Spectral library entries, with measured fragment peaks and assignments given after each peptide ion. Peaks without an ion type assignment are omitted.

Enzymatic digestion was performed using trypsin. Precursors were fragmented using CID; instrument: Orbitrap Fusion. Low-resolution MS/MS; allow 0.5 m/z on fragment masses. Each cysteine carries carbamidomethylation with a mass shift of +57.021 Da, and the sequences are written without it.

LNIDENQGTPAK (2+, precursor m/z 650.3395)
211.14 0.035 "b2-NH3", 228.12 0.400 "b2", 315.22 1.000 "y3", 341.18 0.158 "b3", 416.23 0.204 "y4"
417.26 0.039 "y4 isotope", 439.22 0.042 "b4-NH3", 455.38 0.069 "y5-H2O", 456.30 0.154 "b4", 457.23 0.032 "b4 isotope"
473.32 0.340 "y5", 474.25 0.100 "y5 isotope", 536.94 0.270 "y10++", 557.27 0.030 "a5", 568.31 0.058 "b5-NH3"
584.39 0.071 "y6-NH3", 585.36 0.186 "b5", 586.33 0.034 "b5 isotope", 593.92 0.207 "y11++", 601.44 0.148 "y6"
602.35 0.028 "y6 isotope", 641.20 0.454 "prec-H2O++", 682.32 0.038 "b6-NH3", 699.44 0.055 "b6", 715.40 0.293 "y7"
716.41 0.121 "y7 isotope", 810.42 0.151 "b7-NH3", 811.38 0.047 "b7-NH3 isotope", 844.44 0.347 "y8", 845.49 0.110 "y8 isotope"
867.39 0.060 "b8-NH3", 868.31 0.038 "b8-NH3 isotope", 884.36 0.051 "b8", 941.40 0.045 "y9-H2O", 959.45 0.867 "y9"
960.42 0.486 "y9 isotope", 967.45 0.178 "b9-H2O", 968.43 0.429 "b9-NH3", 969.41 0.151 "b9-NH3 isotope", 985.51 0.334 "b9"
986.46 0.127 "b9 isotope", 1072.55 0.647 "y10", 1073.54 0.229 "y10 isotope", 1135.56 0.029 "b11-H2O", 1153.56 0.079 "b11"
1154.49 0.052 "b11 isotope"
Estimated probability: 99%

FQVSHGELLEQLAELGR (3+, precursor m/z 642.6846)
232.06 0.098 "y2", 258.10 0.038 "b2-H2O", 345.24 0.168 "y3", 375.22 0.029 "b3", 458.23 0.057 "y8++"
474.28 0.387 "y4", 475.36 0.098 "y4 isotope", 506.42 0.147 "b9++", 527.36 0.052 "y5-H2O", 545.36 1.000 "y5"
546.34 0.255 "y5 isotope", 570.95 0.288 "b10++", 634.82 0.061 "b11++", 658.46 0.339 "y6", 659.46 0.057 "y6 isotope"
691.60 0.607 "b12++", 727.15 0.318 "b13++", 786.47 0.180 "y7", 787.54 0.070 "y7 isotope", 791.61 0.206 "b14++"
848.07 0.169 "b15++", 876.49 0.054 "b16++", 898.47 0.102 "b8", 899.59 0.048 "b8 isotope", 915.38 0.141 "y8"
916.38 0.038 "y8 isotope", 1011.64 0.110 "b9", 1012.58 0.057 "b9 isotope", 1140.55 0.046 "b10"
Estimated probability: 98%